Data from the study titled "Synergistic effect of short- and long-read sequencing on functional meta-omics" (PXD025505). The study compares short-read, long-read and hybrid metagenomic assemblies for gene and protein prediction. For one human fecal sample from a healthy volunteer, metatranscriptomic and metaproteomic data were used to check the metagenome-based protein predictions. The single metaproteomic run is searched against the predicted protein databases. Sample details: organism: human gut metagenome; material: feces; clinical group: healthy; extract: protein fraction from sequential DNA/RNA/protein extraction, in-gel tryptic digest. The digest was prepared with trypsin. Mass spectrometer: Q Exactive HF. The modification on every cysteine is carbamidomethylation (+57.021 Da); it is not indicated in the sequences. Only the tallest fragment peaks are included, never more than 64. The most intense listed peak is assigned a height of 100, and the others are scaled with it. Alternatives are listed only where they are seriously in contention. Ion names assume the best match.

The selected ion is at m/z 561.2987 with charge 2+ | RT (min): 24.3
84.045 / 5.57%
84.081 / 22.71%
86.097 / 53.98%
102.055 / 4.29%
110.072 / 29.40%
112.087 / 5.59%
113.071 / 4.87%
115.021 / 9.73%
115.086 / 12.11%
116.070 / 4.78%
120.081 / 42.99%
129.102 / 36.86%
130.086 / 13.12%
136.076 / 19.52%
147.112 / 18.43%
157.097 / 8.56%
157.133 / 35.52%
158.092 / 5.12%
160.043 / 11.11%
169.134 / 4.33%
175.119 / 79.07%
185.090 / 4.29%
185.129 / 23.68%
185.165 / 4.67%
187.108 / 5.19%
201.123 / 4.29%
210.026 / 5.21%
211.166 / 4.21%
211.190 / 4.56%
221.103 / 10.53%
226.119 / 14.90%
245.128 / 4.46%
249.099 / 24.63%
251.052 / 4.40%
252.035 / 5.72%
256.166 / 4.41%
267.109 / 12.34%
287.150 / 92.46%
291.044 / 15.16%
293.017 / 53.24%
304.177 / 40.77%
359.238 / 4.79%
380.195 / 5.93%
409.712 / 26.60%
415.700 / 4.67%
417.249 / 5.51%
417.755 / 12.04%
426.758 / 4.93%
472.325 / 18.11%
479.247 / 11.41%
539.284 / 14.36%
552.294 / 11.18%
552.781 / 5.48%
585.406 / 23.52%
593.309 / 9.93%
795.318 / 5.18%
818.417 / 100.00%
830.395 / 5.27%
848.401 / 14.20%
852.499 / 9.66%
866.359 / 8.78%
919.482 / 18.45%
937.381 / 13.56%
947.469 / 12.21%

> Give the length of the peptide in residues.
A total of 9 residues.

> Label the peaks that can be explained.
imm(Q-17) = 84.045, imm(R-17) = 112.087, imm(F) = 120.081, y1-17 = 158.092, y1 = 175.119, int TV = 201.123, int PQ = 226.119, b2-17 = 287.150, b2 = 304.177, y7^2+ = 409.712, b7-18^2+ = 415.700, y8-17^2+ = 479.247, prec-18^2+ = 552.294, prec-17^2+ = 552.781, y5 = 593.309, y7 = 818.417, b7-18 = 830.395, b7 = 848.401, a8 = 919.482, b8 = 947.469

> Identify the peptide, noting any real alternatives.
- FRPQMSTVR, 90%

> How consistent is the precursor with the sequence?
The calculated value is m/z 561.2979, and the resulting error is +1.5 ppm.